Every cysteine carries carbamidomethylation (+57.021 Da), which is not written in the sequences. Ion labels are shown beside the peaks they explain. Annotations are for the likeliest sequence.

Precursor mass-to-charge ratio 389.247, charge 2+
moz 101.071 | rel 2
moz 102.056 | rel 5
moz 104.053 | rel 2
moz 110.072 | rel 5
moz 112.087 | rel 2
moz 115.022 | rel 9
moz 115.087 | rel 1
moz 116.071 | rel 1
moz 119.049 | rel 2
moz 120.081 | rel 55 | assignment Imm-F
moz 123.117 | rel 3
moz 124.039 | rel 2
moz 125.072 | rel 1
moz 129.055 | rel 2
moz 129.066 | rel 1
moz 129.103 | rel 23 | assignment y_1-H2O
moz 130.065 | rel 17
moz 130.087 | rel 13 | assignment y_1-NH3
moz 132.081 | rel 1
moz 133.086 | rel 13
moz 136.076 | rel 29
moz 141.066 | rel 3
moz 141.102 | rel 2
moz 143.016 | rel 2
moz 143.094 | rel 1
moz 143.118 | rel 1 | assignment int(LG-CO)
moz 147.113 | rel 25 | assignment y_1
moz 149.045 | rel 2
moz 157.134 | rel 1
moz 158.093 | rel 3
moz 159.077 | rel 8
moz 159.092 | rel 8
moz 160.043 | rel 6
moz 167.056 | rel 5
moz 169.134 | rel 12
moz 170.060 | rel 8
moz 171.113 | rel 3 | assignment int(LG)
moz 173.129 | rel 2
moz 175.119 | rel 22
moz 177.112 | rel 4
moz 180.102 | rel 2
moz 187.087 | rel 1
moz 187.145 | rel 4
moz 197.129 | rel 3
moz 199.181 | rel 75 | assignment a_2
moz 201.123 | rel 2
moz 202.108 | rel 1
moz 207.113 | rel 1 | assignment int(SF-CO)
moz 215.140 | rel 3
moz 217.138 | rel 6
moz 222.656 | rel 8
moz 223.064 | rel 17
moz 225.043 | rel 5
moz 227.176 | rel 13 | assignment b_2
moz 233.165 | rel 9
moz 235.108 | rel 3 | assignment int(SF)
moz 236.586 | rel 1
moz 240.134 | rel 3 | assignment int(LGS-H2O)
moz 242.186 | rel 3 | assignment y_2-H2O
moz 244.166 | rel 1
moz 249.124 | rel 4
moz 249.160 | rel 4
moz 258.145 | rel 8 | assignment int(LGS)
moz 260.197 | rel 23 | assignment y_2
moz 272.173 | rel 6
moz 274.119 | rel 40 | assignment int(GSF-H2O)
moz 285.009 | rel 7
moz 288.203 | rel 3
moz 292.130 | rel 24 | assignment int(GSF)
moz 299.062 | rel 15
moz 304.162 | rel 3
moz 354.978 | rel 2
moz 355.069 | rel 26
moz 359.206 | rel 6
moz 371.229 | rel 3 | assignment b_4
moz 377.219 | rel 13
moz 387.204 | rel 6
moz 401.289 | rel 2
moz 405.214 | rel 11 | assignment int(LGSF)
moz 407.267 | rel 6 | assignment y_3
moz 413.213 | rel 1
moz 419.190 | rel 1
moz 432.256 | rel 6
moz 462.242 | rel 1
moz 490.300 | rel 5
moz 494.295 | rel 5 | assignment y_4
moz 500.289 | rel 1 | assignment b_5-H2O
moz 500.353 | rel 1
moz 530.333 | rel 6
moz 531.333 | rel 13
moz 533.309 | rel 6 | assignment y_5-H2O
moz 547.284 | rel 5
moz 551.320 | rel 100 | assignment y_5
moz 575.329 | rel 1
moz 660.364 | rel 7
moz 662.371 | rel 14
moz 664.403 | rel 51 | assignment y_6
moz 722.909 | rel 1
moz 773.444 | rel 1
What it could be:
1. LLGSFIK - 0.99
Molecular formula: C38H64N8O9 | Calculated monoisotopic mass: 776.4796 Da | Matched intensity: 55% | Source protein: DNA topoisomerase I (Tb04.2L9.490, Q581U8) | Location: 398-404 | Organism: Trypanosoma brucei | Residues whose order the peaks leave open: none

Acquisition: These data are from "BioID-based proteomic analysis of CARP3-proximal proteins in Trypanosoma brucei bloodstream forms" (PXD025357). The sample derives from Trypanosoma brucei. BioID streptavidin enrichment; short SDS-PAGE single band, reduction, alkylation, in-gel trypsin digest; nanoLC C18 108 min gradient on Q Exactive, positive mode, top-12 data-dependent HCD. Conditions of this sample: material: cells; time: bloodstream form. enzyme=trypsin. Data were collected on Q Exactive. Charge deconvolution was applied to those fragments whose charge was readable.